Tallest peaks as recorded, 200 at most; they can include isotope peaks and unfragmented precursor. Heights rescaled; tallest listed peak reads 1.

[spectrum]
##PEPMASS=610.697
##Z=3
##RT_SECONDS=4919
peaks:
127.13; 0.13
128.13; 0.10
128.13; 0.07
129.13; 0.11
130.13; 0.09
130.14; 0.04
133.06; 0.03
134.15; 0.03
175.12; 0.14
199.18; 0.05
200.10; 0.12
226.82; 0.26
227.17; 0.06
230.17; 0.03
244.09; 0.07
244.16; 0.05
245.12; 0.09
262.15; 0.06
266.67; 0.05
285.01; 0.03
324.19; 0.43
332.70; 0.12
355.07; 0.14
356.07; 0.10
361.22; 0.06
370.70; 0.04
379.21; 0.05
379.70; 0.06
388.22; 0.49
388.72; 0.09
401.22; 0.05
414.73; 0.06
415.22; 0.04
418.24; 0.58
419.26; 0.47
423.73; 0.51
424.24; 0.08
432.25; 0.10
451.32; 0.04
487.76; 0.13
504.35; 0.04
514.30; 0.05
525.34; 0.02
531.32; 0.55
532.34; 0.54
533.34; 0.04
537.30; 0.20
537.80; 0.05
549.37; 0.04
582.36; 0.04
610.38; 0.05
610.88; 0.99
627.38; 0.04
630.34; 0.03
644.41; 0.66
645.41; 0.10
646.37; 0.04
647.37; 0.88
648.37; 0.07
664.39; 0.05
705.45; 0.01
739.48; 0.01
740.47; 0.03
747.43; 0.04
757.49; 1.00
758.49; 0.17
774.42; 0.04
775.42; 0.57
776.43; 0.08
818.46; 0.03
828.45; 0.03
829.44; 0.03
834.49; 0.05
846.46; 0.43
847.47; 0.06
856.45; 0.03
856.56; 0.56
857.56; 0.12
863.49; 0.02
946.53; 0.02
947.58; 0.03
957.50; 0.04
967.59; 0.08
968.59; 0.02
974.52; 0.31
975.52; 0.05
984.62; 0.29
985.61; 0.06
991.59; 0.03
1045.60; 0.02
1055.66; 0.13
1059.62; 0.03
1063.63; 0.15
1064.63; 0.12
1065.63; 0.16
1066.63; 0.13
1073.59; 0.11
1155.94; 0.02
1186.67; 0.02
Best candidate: (tmtpro)-NLDQAQVILLGVSR 0.99
Modifications: a TMTpro tag on the N-terminus
Matched intensity: 65%
Bond coverage: 13 of 13
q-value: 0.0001
Precursor neutral mass: 1829.069 Da
Annotation:
* 127.13 = tag reporter
* 128.13 = tag reporter
* 128.13 = tag reporter
* 129.13 = tag reporter
* 130.13 = tag reporter
* 130.14 = tag reporter
* 134.15 = tag reporter
* 175.12 = y1
* 199.18 = internal IL-CO
* 200.10 = internal QA
* 227.17 = internal IL
* 244.09 = internal DQ
* 245.12 = y2-NH3
* 262.15 = y2
* 361.22 = y3
* 401.22 = y4-NH3
* 418.24 = y4
* 419.26 = b1
* 504.35 = a2
* 514.30 = y5-NH3
* 531.32 = y5
* 532.34 = b2
* 533.34 = b2+i
* 627.38 = y6-NH3
* 630.34 = b3-NH3
* 644.41 = y6
* 645.41 = y6+i
* 647.37 = b3
* 648.37 = b3+i
* 739.48 = y7-H2O
* 740.47 = y7-NH3
* 747.43 = a4
* 757.49 = y7
* 758.49 = y7+i
* 775.42 = b4
* 776.43 = b4+i
* 818.46 = a5
* 828.45 = b5-H2O
* 829.44 = b5-NH3
* 846.46 = b5
* 847.47 = b5+i
* 856.56 = y8
* 857.56 = y8+i
* 946.53 = a6
* 957.50 = b6-NH3
* 967.59 = y9-NH3
* 968.59 = y9-NH3+i
* 974.52 = b6
* 975.52 = b6+i
* 984.62 = y9
* 985.61 = y9+i
* 1045.60 = a7
* 1055.66 = y10
* 1073.59 = b7
* 1186.67 = b8

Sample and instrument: Enzymatic digestion was performed using trypsin. Tandem mass spectra were obtained on Orbitrap Fusion Lumos.